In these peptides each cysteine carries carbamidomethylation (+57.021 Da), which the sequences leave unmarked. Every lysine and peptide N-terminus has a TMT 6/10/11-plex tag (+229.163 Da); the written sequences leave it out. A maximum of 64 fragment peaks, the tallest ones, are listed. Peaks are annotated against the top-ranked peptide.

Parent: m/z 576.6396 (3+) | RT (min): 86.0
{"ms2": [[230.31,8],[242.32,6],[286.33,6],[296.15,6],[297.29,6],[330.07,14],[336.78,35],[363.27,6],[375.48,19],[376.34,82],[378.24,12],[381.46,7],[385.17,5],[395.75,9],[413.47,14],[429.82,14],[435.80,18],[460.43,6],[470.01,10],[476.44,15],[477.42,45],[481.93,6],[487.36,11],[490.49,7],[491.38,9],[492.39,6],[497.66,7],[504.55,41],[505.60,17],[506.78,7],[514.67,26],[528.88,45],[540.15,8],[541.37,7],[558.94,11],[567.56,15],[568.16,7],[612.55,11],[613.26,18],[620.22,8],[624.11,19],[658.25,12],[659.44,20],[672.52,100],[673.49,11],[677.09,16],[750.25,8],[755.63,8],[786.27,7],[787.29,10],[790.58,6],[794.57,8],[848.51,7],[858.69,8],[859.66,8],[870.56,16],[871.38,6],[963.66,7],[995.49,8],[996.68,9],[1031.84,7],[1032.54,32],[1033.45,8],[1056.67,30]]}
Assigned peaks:
672.52,y_4
376.34,y_1
528.88,b_6^2+
504.55,y_2
336.78,y_4^2+
1056.67,b_6
435.80,b_5^2+
505.60,y_2 isotope
870.56,b_5
677.09,b_9^2+
429.82,y_5^2+
378.24,b_4^2+
673.49,y_4 isotope
487.36,b_2 or y_6^2+
612.55,y_8-H2O^2+ or b_8^2+
755.63,b_4
858.69,y_5
871.38,b_5 isotope
Proposed sequence: WAHMDWPAQK (prob. 99%)
PTMs: only the fixed ones; Calculated mass: 1726.9019 Da; Precursor error: -2.9 ppm; Backbone bonds with an ion: 5 of 9; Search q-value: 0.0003; Protein match: Perilipin-5 (Plin5, Q8BVZ1); Organism: Mus musculus; Neutral mass: 1726.897 Da

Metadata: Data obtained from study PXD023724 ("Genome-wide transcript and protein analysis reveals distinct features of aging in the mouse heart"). Source species: Mus musculus. Cross-sectional aging study of hearts from genetically diverse Diversity Outbred mice at 6, 12 and 18 months of age, combining transcriptome and TMT proteome data to find age-related changes and genetic loci modulating them. Ten mice of mixed age and sex were labelled per TMT 10-plex batch, and each batch was fractionated. The sample: strain: Diversity Outbred; material: heart; mixed in run: 10 mice of ages 6, 12 and 18 months, both sexes. Digestion: trypsin. The instrument in this experiment was Orbitrap Fusion; ions were fragmented by CID. The fragment scans are low resolution (about ±0.5 m/z).